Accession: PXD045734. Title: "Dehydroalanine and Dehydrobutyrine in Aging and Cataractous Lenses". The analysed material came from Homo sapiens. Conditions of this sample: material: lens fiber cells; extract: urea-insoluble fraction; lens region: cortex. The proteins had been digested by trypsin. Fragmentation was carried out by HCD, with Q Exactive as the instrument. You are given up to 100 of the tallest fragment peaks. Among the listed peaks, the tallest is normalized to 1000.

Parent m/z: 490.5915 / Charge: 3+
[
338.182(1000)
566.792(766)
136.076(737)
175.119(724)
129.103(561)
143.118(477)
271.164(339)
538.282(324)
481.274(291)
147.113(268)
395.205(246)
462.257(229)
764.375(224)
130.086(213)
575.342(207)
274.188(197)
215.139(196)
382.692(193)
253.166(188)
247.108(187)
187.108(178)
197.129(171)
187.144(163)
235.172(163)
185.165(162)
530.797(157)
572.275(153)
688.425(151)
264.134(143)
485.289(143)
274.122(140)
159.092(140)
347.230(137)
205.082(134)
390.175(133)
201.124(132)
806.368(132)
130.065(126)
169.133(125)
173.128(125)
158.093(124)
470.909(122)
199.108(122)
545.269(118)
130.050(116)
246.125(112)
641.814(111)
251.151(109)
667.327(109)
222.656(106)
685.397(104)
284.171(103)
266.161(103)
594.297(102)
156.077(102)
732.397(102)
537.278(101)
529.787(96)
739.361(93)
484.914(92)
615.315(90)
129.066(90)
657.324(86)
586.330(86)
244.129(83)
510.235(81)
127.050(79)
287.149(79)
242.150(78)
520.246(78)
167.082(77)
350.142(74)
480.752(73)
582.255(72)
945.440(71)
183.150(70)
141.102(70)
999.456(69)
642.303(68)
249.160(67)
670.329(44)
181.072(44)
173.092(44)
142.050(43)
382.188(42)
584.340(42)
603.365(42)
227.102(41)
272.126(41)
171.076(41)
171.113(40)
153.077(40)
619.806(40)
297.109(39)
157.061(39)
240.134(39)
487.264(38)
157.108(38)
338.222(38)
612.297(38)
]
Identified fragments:
175.119  y1 +R
338.182  y2 +Y
582.255  y4 +ED
572.275  y8^2+
171.113  b1 +[+57.0215]-I
603.365  b4 +RLY
732.397  b5 +E
566.792  b8^2+ +RED
157.108  y1-18
158.093  y1-17
641.814  y9-17^2+
586.330  b4-17
143.118  a1
484.914  parent-17^3+
136.076  imm(Y)
Sequences that fit:
  [+57.0215]-IRLYEREDYR: moderate, 70%
Precursor neutral mass: 1468.753 Da